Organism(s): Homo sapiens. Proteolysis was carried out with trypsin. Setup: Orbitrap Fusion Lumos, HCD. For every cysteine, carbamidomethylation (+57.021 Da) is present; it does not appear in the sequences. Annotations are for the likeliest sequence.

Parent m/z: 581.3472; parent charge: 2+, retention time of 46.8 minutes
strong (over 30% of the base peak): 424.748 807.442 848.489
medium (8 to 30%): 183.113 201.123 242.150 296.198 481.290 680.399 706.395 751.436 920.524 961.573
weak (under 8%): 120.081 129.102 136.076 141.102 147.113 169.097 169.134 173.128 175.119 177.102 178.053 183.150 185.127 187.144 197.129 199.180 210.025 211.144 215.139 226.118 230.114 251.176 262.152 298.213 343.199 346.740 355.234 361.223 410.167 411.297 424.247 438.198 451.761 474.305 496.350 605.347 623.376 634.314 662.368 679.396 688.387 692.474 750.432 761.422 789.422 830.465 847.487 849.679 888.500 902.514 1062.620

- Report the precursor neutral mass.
  That works out to 1160.680 Da: (m/z − 1.00728) × 2.

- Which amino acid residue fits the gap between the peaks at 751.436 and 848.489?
  The difference is 97.053, which corresponds to proline (P), residue mass 97.053.

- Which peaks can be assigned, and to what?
  185.127 [y1 +R(+10.01)], 298.213 [y2 +L], 411.297 [y3 +I], 623.376 [y5 +PD], 680.399 [y6 +G], 751.436 [y7 +A], 848.489 [y8 +P], 424.748 [y8 2+], 961.573 [y9 +L], 481.290 [y9 2+], 1062.620 [y10 +T], 201.123 [b2 +VT], 183.113 [b2-H2O], 296.198 [b3-H2O], 173.128 [a2], 141.102 [PA-CO internal], 169.097 [PA internal], 183.150 [LP-CO internal], 187.144 [TL-CO internal], 197.129 [TL-H2O internal], 211.144 [LP internal], 215.139 [TL internal], 226.118 [PAG internal], 438.198 [PAGPD internal]

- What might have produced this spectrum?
  #1 VTLPAGPDILR(+10.01) [0.99]

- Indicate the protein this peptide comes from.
  Protein MAL2 (MAL2, Q969L2), residues 23 to 33.